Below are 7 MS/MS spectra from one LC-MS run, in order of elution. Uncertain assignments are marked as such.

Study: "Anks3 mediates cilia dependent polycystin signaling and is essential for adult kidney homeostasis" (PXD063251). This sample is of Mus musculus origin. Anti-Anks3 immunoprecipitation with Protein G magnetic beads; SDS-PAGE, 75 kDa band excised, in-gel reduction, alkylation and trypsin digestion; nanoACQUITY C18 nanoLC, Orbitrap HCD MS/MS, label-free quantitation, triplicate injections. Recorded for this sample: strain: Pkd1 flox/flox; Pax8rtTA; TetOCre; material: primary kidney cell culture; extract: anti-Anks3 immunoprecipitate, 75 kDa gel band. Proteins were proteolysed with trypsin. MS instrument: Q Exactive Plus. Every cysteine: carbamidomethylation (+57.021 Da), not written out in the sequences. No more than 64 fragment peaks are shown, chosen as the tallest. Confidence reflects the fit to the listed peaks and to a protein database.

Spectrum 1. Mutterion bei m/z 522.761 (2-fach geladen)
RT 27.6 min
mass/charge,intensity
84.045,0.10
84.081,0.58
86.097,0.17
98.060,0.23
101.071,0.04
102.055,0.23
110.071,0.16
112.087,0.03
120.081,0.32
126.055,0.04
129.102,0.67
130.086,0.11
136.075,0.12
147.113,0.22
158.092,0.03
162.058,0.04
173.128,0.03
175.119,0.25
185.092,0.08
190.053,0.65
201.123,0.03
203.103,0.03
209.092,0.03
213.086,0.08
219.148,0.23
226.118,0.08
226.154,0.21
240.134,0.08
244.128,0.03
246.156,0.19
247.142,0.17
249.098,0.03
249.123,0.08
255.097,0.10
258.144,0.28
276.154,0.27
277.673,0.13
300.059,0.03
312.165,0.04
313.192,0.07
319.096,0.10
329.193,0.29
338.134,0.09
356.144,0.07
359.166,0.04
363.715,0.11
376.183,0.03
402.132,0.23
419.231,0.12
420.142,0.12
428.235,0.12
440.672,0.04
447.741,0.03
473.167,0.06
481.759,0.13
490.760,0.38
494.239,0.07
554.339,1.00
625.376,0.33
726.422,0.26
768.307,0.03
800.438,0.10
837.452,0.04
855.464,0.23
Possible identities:
#1 (ac)-M(ox)ETAPKPGR	confident, 99%
Mods: acetylation on the N-terminus and oxidation on M1; Order not shown by the fragments: P5-K6, P7-G8
Matched peaks:
84.045  imm E-H2O
84.081  imm K-NH3
102.055  imm E
112.087  imm R-NH3
158.092  y1-NH3
162.058  a1
175.119  y1
190.053  b1
226.154  internal PK
255.097  b2-CH4SO
277.673  y5^2
312.165  y3-NH3
313.192  y6^2
319.096  b2
329.193  y3
356.144  b3-CH4SO
363.715  y7^2
402.132  b3-H2O
419.231  y8-H2O^2
420.142  b3
428.235  y8^2
473.167  b4-H2O
490.760  precursor-CH4SO^2
554.339  y5
625.376  y6
726.422  y7
837.452  y8-H2O
855.464  y8

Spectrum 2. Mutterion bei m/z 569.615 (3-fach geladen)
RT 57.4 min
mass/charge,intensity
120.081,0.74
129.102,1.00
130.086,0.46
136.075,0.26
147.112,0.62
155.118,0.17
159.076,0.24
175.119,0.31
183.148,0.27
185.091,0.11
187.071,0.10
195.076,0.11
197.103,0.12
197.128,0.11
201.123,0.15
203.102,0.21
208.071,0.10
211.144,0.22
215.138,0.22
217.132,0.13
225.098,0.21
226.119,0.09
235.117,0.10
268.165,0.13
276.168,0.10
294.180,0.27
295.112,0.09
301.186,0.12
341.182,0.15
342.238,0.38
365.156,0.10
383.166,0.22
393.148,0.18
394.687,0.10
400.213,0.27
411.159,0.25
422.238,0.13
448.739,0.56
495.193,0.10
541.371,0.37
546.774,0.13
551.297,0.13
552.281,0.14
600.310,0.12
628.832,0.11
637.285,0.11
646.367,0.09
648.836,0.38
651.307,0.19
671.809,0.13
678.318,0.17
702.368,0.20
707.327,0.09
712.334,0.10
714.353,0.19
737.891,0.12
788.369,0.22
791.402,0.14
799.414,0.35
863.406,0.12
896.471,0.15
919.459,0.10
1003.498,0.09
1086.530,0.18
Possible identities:
#1 DASHPLGLQHNDGAFK	confident, 99%
Mods: none; Order not shown by the fragments: D1-A2, S3-H4, N11-D12
Matched peaks:
120.081  imm F
129.102  y1-H2O
130.086  y1-NH3
147.112  y1
159.076  a2
187.071  b2
268.165  internal PLG
276.168  y2-H2O
294.180  y2
383.166  a4
393.148  b4-H2O
394.687  y7^2
411.159  b4
422.238  y4
495.193  internal QHND
600.310  y11^2
646.367  internal PLGLQH
648.836  y12^2
651.307  y6
671.809  b13^2
678.318  b7
707.327  b14^2
788.369  y7
791.402  b8
919.459  b9
1086.530  y10

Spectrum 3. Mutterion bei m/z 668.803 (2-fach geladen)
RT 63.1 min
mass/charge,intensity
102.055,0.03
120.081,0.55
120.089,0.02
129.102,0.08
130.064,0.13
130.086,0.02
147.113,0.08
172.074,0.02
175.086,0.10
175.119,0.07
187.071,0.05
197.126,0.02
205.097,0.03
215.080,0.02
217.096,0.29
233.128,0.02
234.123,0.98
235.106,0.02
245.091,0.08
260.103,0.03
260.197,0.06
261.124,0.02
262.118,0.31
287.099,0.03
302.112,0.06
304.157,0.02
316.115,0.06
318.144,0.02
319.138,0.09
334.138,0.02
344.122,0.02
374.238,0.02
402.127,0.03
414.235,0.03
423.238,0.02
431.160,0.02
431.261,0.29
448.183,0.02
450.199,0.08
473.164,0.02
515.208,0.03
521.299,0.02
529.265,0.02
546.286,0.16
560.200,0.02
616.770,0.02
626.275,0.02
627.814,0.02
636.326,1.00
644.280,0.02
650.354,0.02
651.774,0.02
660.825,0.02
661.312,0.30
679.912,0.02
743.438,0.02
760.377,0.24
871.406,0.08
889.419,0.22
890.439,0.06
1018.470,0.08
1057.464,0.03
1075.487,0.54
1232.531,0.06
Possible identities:
#1 NFGEEVDDGNLK	confident, 99%
Mods: none; Order not shown by the fragments: N1-F2
Matched peaks:
102.055  imm E
120.081  imm F
129.102  y1-H2O
130.086  y1-NH3
147.113  y1
187.071  internal GE
205.097  internal FG
234.123  a2
245.091  b2-NH3
260.197  y2
262.118  b2
287.099  internal DGN
302.112  b3-NH3
316.115  internal GEE
319.138  b3
334.138  internal FGE
374.238  y3
402.127  internal DDGN
414.235  y4-NH3
431.160  b4-NH3
431.261  y4
448.183  b4
529.265  y5-NH3
546.286  y5
560.200  b5-NH3
644.280  y6-NH3
661.312  y6
760.377  y7
871.406  y8-H2O
889.419  y8
1018.470  y9
1057.464  y10-H2O
1075.487  y10

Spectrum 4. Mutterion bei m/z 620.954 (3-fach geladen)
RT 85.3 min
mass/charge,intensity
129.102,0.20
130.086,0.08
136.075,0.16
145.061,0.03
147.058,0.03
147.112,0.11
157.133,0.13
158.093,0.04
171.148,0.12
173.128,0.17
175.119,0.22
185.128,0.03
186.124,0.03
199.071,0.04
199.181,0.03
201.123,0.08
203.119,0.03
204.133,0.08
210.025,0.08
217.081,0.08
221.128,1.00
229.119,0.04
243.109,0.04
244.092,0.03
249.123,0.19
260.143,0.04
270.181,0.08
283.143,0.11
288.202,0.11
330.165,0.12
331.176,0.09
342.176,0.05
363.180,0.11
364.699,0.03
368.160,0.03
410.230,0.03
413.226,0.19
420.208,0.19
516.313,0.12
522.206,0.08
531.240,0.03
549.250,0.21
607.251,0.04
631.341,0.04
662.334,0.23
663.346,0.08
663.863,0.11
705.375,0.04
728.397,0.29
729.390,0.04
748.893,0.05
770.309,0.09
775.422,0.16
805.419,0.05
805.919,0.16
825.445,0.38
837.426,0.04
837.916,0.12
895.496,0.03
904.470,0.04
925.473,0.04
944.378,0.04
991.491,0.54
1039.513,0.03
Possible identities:
#1 DGENVM(ox)MKDPPDLLDR	possible, 45%
#2 DGENVMM(ox)KDPPDLLDR	possible, 45%
Matched peaks for the leading candidate:
145.061  a2
158.093  y1-NH3
175.119  y1
364.699  y6^2
413.226  y7^2
516.313  y4
607.251  b11-NH3^2
631.341  y5
728.397  y6
825.445  y7

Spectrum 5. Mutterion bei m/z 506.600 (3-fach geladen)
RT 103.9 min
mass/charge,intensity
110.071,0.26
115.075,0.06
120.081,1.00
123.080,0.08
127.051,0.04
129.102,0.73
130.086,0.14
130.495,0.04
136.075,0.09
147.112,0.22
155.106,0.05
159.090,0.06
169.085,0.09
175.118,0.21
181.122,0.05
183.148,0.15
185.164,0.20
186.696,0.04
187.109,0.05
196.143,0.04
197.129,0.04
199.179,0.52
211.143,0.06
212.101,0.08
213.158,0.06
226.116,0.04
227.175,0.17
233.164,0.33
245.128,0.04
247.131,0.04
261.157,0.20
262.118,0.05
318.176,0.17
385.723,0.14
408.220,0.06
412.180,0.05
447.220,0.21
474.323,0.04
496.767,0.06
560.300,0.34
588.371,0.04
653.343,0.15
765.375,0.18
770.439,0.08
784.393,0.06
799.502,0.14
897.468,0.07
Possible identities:
#1 FIVDGDTPLIENGK	probable, 90%
Mods: none; Order not shown by the fragments: F1-I2, V3-T7, P8-L9, N12-G13
Matched peaks:
120.081  imm F
129.102  y1-H2O
130.086  y1-NH3
147.112  y1
183.148  internal PL-CO
185.164  internal IV-CO
187.109  y2-NH3
199.179  internal LI-CO
211.143  internal PL
213.158  internal IV
227.175  internal LI
233.164  a2
261.157  b2
318.176  y3
385.723  y7^2
447.220  y4
560.300  y5
770.439  y7

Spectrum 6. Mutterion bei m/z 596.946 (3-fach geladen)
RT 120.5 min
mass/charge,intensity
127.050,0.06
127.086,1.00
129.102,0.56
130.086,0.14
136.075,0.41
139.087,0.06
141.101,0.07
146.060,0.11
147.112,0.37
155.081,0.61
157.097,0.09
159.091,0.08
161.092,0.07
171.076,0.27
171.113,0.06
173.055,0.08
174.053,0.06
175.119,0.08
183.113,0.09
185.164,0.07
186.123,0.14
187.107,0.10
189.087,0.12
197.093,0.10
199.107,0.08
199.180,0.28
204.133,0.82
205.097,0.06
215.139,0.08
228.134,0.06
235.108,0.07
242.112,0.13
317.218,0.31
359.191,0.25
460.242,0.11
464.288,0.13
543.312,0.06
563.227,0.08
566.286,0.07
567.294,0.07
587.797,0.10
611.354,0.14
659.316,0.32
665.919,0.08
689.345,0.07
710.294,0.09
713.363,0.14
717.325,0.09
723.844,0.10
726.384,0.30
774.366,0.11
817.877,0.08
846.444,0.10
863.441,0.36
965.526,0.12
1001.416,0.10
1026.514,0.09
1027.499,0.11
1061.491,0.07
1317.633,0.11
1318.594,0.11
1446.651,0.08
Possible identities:
#1 GPSTESGFYHDFFLGK	confident, 99%
Mods: none; Order not shown by the fragments: G1-P2, S6-F8
Matched peaks:
127.086  a2
129.102  y1-H2O
130.086  y1-NH3
136.075  imm Y
147.112  y1
155.081  b2
161.092  internal ST-CO
171.076  internal ST-H2O
171.113  internal LG
186.123  y2-H2O
187.107  y2-NH3
189.087  internal ST
204.133  y2
205.097  internal GF
242.112  b3
317.218  y3
464.288  y4
563.227  internal FYHD
611.354  y5
659.316  y11^2
723.844  y12^2
726.384  y6
774.366  y13^2
817.877  y14^2
863.441  y7
1026.514  y8
1317.633  y11
1446.651  y12

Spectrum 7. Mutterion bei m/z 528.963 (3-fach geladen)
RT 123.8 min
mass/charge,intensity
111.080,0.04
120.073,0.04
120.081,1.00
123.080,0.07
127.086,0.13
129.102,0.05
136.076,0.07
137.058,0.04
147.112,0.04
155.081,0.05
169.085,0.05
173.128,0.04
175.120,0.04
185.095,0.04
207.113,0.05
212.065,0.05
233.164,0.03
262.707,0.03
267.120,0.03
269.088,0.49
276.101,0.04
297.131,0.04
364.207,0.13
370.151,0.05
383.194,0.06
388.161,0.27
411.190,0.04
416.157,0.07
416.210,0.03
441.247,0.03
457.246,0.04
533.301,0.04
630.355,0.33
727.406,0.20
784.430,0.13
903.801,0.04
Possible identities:
#1 QEGIIFIGPPSSAIR	probable, 90%
Mods: none; Order not shown by the fragments: Q1-I7, S11-I14
Matched peaks:
120.081  imm F
127.086  internal GP-CO
155.081  internal GP
175.120  y1
364.207  y7^2
411.190  b4-NH3
533.301  y5
630.355  y6
727.406  y7
784.430  y8